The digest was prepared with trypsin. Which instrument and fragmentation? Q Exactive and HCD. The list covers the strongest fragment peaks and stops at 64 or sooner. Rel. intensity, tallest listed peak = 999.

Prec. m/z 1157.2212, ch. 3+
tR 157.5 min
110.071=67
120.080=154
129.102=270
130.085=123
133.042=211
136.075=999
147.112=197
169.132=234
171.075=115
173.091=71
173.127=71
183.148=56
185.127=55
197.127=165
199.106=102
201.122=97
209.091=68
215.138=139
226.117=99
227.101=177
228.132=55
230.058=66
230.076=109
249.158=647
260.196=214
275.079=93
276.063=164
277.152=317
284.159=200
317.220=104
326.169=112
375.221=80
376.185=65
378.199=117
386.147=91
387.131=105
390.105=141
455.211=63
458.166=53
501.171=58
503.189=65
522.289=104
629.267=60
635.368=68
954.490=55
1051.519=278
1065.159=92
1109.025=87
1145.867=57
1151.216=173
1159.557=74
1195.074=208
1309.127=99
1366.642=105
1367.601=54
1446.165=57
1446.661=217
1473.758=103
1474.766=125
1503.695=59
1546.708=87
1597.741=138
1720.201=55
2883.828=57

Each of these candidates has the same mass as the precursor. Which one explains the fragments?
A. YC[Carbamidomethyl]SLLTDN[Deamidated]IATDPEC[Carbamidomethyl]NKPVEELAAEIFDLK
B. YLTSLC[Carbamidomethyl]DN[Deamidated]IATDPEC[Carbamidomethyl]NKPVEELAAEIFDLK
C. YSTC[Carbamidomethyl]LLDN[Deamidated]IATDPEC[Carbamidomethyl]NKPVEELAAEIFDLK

The answer is YLTSLC[Carbamidomethyl]DN[Deamidated]IATDPEC[Carbamidomethyl]NKPVEELAAEIFDLK, option B.

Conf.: probable, 95%
Peak labels: 147.112: y1, 260.196: y2, 375.221: y3, 522.289: y4, 635.368: y5, 1051.519: y18^2+, 1109.025: y19^2+, 1159.557: y20^2+, 1195.074: y21^2+, 1309.127: y23^2+, 1366.642: y24^2+, 1446.661: y25^2+, 1546.708: y27^2+, 1065.159: y28^3+, 277.152: b2, 378.199: b3, 129.102: y1-H2O, 130.085: y1-NH3, 249.158: a2, 1151.216: parent-H2O^3+, 169.132: int PV-CO, 173.091: int AT, 173.127: int SL-CO, 185.127: int IA, 197.127: int PV, 199.106: int PE-CO, 201.122: int SL, 209.091: int PE-H2O, 215.138: int LT, 227.101: int PE, 275.079: int C[Carbamidomethyl]N, 276.063: int C[Carbamidomethyl]D, 326.169: int PVE, 376.185: int IFD, 387.131: int PEC[Carbamidomethyl], 455.211: int PVEE, 501.171: int PEC[Carbamidomethyl]N, 629.267: int PEC[Carbamidomethyl]NK, 120.080: imm F, 133.042: imm C(cam), 136.075: imm Y